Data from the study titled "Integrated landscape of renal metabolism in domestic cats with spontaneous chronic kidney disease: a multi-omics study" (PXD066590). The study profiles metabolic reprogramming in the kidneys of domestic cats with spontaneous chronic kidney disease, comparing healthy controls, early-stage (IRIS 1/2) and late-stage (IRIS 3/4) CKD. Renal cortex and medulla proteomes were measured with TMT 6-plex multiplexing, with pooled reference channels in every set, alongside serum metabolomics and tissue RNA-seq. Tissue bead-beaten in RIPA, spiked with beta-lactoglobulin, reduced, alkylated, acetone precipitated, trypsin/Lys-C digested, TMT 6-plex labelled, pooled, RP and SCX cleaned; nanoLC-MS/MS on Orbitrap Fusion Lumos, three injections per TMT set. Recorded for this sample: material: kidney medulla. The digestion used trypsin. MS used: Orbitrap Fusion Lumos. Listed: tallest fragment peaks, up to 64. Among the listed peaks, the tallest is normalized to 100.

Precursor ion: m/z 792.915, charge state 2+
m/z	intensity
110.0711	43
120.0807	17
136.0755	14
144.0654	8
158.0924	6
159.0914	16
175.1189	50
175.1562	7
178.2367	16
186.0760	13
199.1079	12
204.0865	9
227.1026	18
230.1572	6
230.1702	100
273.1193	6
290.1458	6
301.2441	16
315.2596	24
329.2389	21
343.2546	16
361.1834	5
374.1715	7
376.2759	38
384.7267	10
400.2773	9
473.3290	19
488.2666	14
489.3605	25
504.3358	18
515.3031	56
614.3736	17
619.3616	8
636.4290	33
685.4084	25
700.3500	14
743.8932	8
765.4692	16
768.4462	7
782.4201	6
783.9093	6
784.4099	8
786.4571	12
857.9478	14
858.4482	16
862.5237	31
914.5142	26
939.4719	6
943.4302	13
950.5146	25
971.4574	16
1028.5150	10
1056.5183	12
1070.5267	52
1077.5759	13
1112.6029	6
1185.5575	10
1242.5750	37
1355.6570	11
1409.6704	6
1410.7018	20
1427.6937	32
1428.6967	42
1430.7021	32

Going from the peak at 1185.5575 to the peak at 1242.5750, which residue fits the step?
They sit 57.0175 apart, and that matches glycine (G) (residue mass 57.0215).

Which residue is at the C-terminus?
Arginine, R.

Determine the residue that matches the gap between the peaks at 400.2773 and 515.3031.
For a gap of 115.0258, the match is aspartate (D), with residue mass 115.0269.

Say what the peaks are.
  120.0807 imm F
  136.0755 imm Y
  158.0924 y(1)-NH3+
  175.1189 y(1)+
  230.1702 cleaved tag
  273.1193 y(2)-NH3+
  290.1458 y(2)+
  315.2596 a(1)+
  343.2546 b(1)+
  361.1834 y(3)+
  400.2773 b(2)+
  515.3031 b(3)+
  614.3736 b(4)+
  685.4084 b(5)+
  768.4462 b(6)-H2O+
  783.9093 p-H2O++
  784.4099 p-H2O++ isotope
  786.4571 b(6)+
  914.5142 b(7)+
  971.4574 y(8)+
  1070.5267 y(9)+
  1077.5759 b(8)+
  1185.5575 y(10)+
  1242.5750 y(11)+
  1410.7018 b(11)+

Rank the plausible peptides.
[+229.1629]-IGDVATQYFADR
Reliability: 99%
Close rivals: n/a

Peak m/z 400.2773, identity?
mz=400.2773; ion=b(2)+; description=the first 2 residues (IG), charge 1+

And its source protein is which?
T-complex protein 1 subunit eta (CCT7, A0ABI7X8I1), residues 295 to 306.